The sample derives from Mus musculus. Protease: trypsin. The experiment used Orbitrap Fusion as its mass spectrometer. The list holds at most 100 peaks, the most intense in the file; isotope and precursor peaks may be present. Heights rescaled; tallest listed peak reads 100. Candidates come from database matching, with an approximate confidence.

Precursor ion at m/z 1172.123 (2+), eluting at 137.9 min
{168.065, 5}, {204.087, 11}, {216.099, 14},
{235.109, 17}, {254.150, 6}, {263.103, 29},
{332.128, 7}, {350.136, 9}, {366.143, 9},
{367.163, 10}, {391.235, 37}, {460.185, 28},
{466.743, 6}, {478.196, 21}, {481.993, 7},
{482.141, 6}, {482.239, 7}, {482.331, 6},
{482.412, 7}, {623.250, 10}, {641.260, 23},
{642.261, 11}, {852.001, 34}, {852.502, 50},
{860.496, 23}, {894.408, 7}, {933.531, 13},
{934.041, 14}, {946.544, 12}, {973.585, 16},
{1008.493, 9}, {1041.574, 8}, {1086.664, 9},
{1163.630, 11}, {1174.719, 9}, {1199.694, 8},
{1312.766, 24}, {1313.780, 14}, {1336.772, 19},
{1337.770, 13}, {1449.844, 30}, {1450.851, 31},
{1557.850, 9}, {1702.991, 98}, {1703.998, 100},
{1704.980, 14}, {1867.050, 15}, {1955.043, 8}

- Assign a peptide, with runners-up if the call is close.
  DFSQYPGVLYSLLGGNKLPFK, 99%

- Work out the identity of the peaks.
  - 391.235: y(3)+
- 860.496: y(8)+
- 973.585: y(9)+
- 1086.664: y(10)+
- 1336.772: y(12)+
- 1449.844: y(13)+
- 1702.991: y(16)+
- 852.001: y(16)++
- 933.531: y(17)++
- 263.103: b(2)+
- 350.136: b(3)+
- 478.196: b(4)+
- 641.260: b(5)+
- 894.408: b(8)+
- 332.128: b(3)-H2O+
- 460.185: b(4)-H2O+
- 623.250: b(5)-H2O+
- 235.109: a(2)+
- 216.099: int SQ
- 254.150: int PGV
- 642.261: b(5)+ iso1
- 852.502: y(16)++ iso1
- 934.041: y(17)++ iso1
- 1337.770: y(12)+ iso1
- 1450.851: y(13)+ iso1
- 1703.998: y(16)+ iso1
- 1704.980: y(16)+ iso2

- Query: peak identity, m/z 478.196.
  Peak at m/z 478.196, assigned b(4)+: the first 4 residues (DFSQ), charge 1+.

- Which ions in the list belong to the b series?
  b2, b3, b4, b5 and b8.